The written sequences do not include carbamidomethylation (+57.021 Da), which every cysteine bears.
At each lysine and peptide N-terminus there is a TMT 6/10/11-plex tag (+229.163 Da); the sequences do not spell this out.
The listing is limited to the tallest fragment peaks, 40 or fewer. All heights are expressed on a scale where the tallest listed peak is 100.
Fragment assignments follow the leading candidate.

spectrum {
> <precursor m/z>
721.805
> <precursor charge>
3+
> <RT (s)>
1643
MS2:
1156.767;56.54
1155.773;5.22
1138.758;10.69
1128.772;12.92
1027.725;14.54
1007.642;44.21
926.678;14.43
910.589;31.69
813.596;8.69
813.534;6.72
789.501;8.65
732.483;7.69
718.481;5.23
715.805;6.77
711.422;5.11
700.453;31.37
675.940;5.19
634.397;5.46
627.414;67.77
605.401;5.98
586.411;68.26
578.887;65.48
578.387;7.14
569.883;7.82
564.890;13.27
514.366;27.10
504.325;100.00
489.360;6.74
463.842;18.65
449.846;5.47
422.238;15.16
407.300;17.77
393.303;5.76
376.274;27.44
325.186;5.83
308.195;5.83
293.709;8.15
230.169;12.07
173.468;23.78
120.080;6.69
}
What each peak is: 230.17 = whole tag, 293.71 = y3^2, 308.20 = internal-PPL, 325.19 = internal-PLN, 376.27 = y1, 407.30 = b3^2, 422.24 = internal-PPLN, 463.84 = b4^2, 489.36 = y2, 504.33 = y7^2, 514.37 = b5^2, 569.88 = b6-H2O^2, 578.89 = b6^2, 586.41 = y3, 627.41 = b7^2, 675.94 = b8^2, 700.45 = y4, 715.81 = parent-H2O^3, 732.48 = b9^2, 789.50 = b10^2, 813.53 = y5, 813.60 = b3, 910.59 = y6, 926.68 = b4, 1007.64 = y7, 1027.73 = b5, 1128.77 = a6, 1138.76 = b6-H2O, 1156.77 = b6
Interpretation: KILLTEPPLNPLK
Reliability: very strong, 99%
Alternatives: none
PTMs: only the fixed ones
Formula: C94[13C]12H182N19[15N]3O24
Protein match: Actin-related protein 2 (CTHT_0041870, G0SAD3)
Protein positions: 104-116
Species: Chaetomium thermophilum

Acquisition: Species of origin: Thermochaetoides thermophila. The sample: strain: CGMCC 3.17990; material: mycelium; medium: CCM medium; time: 3 days growth; temperature: 30, 50 and 55 °C mixed in one TMT set; fraction: 11. Proteins were proteolysed with trypsin. Mass spectrometer Q Exactive Plus, fragmentation HCD.